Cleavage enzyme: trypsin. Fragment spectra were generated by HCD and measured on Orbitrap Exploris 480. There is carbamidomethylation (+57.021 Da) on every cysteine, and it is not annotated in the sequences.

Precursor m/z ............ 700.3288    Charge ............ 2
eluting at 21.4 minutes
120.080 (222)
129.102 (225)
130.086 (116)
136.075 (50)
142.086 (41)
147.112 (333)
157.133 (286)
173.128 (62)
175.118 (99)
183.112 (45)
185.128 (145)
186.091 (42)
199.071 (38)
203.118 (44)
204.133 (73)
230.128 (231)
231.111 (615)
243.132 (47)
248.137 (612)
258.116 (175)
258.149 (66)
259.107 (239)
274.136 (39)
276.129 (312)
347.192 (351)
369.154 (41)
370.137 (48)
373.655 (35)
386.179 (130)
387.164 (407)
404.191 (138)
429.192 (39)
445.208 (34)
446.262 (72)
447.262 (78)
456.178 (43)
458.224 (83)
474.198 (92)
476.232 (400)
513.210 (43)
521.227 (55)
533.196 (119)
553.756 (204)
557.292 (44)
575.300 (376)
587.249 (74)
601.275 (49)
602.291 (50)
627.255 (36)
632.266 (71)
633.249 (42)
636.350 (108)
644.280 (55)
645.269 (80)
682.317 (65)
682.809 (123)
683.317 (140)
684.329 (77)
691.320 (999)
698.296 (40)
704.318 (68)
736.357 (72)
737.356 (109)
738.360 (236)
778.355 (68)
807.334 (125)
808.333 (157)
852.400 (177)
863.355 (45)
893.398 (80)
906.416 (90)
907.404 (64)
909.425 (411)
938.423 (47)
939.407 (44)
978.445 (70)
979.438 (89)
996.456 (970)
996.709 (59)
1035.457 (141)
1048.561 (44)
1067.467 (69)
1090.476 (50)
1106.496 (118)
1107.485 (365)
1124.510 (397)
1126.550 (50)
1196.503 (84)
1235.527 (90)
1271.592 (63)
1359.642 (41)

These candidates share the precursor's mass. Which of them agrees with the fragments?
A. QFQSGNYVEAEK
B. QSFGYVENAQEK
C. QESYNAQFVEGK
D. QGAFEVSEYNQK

Best fit: A

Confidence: firm
Ions assigned:
m/z 120.080: imm(F)
m/z 129.102: y1-H2O
m/z 130.086: y1-NH3
m/z 136.075: imm(Y)
m/z 147.112: y1
m/z 248.137: a2
m/z 259.107: b2-NH3
m/z 276.129: b2
m/z 347.192: y3
m/z 386.179: b3-H2O
m/z 387.164: b3-NH3
m/z 404.191: b3
m/z 429.192: int. VEAE
m/z 458.224: y4-H2O
m/z 474.198: b4-NH3
m/z 476.232: y4
m/z 553.756: y10-H2O++
m/z 557.292: y5-H2O
m/z 575.300: y5
m/z 644.280: b6-H2O
m/z 691.320: p-H2O++
m/z 738.360: y6
m/z 807.334: b7-H2O
m/z 852.400: y7
m/z 906.416: b8-H2O
m/z 909.425: y8
m/z 978.445: y9-H2O
m/z 979.438: y9-NH3
m/z 996.456: y9
m/z 1035.457: b9-H2O
m/z 1106.496: b10-H2O
m/z 1235.527: b11-H2O
m/z 1271.592: y11